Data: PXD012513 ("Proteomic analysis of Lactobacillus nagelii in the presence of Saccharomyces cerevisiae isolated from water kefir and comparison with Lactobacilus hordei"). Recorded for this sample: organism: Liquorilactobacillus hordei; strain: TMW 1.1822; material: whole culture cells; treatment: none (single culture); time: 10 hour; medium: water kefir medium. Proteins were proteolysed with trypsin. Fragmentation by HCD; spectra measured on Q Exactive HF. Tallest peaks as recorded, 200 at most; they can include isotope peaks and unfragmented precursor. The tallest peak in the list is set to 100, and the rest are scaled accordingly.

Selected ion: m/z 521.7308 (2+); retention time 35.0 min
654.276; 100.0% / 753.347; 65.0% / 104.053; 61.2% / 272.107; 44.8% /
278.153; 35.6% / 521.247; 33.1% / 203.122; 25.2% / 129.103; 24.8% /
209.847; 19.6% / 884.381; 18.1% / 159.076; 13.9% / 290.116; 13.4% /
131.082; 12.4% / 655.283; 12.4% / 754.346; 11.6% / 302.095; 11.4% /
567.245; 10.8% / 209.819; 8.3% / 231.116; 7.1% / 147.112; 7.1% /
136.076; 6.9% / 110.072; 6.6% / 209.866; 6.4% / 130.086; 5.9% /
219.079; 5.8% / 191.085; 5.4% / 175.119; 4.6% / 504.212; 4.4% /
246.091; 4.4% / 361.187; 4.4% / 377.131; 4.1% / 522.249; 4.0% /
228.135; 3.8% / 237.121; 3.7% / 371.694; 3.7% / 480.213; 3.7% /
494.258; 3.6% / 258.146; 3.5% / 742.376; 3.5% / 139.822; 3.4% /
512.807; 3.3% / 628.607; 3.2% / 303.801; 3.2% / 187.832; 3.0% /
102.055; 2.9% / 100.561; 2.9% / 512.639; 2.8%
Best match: ASMVSSSDMK
Chance of being right: 99%
Elemental formula: C40H71N11O17S2
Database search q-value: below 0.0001
Observed mass: 1041.447 Da
Fragment assignments: 104.053 imm M; 129.103 y1-H2O; 130.086 y1-NH3; 131.082 a2; 147.112 y1; 159.076 b2; 191.085 internal SM-CO; 203.122 internal MV-CO; 219.079 internal SM; 231.116 internal MV; 272.107 b3-H2O; 278.153 y2; 290.116 b3; 377.131 internal SSSD; 480.213 y4; 567.245 y5; 654.276 y6; 655.283 y6 13C; 753.347 y7; 754.346 y7 13C; 884.381 y8